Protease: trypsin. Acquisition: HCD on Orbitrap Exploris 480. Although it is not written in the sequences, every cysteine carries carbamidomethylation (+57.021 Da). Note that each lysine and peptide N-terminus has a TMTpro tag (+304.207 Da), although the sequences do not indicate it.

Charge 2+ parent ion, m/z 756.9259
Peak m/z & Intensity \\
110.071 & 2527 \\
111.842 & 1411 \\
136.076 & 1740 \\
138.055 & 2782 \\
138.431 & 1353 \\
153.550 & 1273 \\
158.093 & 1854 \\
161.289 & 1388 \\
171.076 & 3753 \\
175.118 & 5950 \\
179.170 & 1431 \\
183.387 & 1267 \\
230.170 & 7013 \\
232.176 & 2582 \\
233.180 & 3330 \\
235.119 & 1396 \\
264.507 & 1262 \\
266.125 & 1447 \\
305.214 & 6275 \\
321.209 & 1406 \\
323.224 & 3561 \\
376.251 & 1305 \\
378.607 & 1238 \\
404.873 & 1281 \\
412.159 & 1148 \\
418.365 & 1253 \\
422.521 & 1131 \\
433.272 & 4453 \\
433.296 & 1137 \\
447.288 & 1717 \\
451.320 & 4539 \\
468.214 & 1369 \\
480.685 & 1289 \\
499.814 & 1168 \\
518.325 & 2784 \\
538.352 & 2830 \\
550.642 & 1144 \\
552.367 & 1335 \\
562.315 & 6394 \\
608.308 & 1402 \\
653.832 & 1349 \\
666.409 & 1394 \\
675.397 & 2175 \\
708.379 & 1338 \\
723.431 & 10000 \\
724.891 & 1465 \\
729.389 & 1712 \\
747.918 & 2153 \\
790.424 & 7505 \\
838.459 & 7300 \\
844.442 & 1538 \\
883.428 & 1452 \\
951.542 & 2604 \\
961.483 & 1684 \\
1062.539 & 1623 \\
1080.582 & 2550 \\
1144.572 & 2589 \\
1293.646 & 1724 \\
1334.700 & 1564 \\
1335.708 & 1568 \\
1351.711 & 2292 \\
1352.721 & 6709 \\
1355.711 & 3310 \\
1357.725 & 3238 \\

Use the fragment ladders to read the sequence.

At charge 2+, a precursor m/z of 756.9259 gives a neutral mass of 1511.837 Da.

Reading the y ions from the C-terminus, with water plus a proton (19.018) as the start:
y1 451.320: +432.302 = K(+304.21)
y2 552.367: +101.047 = T
y3 666.409: +114.042 = N
y4 723.431: +57.022 = G
y5 838.459: +115.028 = a mass that would fit D
y6 951.542: +113.083 = L/I
y7 1080.582: +129.040 = E
Subtracting the last y ion from MH+: 432.26 = Q with the terminal +304.21

With a proton (1.007) as the starting point, the b ladder from the N-terminus reads:
b1 433.272: +432.265 = Q with the terminal +304.21
b2 562.315: +129.043 = E
b3 675.397: +113.082 = L/I
b4 790.424: +115.027 = a mass that would fit D
b6 961.483: +171.059 = a gap that may be G + N (this step gives no order)
b7 1062.539: +101.056 = T
From the end of the b ladder to the whole peptide (MH+, less water): 432.29 = K(+304.21)

The steps fix QEL{115.027}GNTK, where a mass stands for residues that they leave open. Read L as L or I.

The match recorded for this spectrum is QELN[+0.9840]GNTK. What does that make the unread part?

Gap 115.027 -> N[+0.9840] (115.027)
Its calculated mass is 1511.844 Da, and the precursor gives 1511.837.

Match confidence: very strong
Interpreted peaks: intact tag at 305.214, b(1) at 433.272, y(1) at 451.320, y(2) at 552.367, b(2) at 562.315, y(3) at 666.409, b(3) at 675.397, y(4) at 723.431, parent-18^2 at 747.918, b(4) at 790.424, y(5) at 838.459, y(6) at 951.542, b(6) at 961.483, b(7) at 1062.539, y(7) at 1080.582